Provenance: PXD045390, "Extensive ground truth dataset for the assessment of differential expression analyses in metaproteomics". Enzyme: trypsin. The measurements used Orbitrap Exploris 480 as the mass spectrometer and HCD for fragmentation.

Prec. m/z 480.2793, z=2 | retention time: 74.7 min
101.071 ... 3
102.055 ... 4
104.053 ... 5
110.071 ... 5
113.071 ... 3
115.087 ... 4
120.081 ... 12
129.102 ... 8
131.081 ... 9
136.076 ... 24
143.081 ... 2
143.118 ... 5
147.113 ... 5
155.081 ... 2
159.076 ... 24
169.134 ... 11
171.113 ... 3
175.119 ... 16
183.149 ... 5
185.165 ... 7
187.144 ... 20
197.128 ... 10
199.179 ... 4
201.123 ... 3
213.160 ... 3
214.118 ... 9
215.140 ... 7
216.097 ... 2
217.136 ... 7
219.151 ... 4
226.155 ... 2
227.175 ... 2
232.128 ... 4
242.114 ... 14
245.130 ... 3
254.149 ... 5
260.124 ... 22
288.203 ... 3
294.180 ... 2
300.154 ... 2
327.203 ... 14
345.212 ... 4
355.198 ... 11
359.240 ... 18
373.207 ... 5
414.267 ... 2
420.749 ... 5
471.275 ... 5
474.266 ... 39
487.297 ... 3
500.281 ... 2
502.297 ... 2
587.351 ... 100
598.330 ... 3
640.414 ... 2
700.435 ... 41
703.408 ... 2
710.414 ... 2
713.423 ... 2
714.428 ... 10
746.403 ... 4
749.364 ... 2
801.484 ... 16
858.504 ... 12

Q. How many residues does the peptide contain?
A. The peptide is 9 residues long.

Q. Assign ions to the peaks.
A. 175.119 [y1 +R], 288.203 [y2 +I], 359.240 [y3 +A], 474.266 [y4 +D], 587.351 [y5 +I], 294.180 [y5(2+)], 700.435 [y6 +I], 801.484 [y7 +T], 858.504 [y8 +G], 159.076 [b2 +TG], 260.124 [b3 +T], 373.207 [b4 +I], 420.749 [y8-H2O(2+)], 242.114 [b3-H2O], 355.198 [b4-H2O], 131.081 [a2], 232.128 [a3], 345.212 [a4], 471.275 [parent-H2O(2+)], 187.144 [internal TI-CO], 197.128 [internal TI-H2O], 199.179 [internal II-CO], 215.140 [internal TI], 227.175 [internal II], 300.154 [internal IDA]

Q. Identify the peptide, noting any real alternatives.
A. TGTIIDAIR (confidence 0.99)

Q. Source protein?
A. 2',3'-cyclic-nucleotide 2'-phosphodiesterase (cpdB, Q1MHV6, Rhizobium johnstonii), residues 81 to 89; number of other genes with the same peptide: 3.

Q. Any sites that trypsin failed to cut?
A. The peptide contains none.

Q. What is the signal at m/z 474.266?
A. m/z 474.266 is y4: the last 4 residues (DAIR), charge 1+.